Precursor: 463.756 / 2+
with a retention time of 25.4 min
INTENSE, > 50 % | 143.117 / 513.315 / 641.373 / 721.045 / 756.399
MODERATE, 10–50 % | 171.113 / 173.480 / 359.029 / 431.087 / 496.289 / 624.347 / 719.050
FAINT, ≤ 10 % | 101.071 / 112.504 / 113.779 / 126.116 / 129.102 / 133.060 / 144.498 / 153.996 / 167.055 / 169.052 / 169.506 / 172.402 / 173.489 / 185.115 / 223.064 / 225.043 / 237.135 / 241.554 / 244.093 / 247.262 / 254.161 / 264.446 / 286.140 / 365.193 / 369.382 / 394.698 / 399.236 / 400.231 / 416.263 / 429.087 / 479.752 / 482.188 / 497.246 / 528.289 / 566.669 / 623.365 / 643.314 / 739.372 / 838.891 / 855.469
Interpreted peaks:
  416.263 y3+ +RQL
  513.315 y4+ +P
  641.373 y5+ +Q
  756.399 y6+ +D
  855.469 y7+ +V
  171.113 b2+ +AV
  286.140 b3+ +D
  399.236 y3-NH3+
  496.289 y4-NH3+
  624.347 y5-NH3+
  739.372 y6-NH3+
  143.117 a2+
  244.093 DQ internal
  254.161 PR internal
  497.246 DQPR internal
  101.071 imm Q
Peptide call: AVDQPRQL
Confidence: very strong
Close rivals: -
Calculated mass: 925.4981 Da; Intensity explained: 61%; Bonds covered: 5 of 7; Organism: Homo sapiens; Observed mass: 925.497 Da

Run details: The sample comes from Homo sapiens. Sample conditions: run type: fraction series; strain: SK-N-MC expressing HLA-A*02:01; material: cells; health: Ewing sarcoma; treatment: untreated; extract: HLA class I peptides (bb7.2 immunoprecipitation); fraction: 10. Measurement was carried out with no protease digestion. Spectra from Orbitrap Fusion.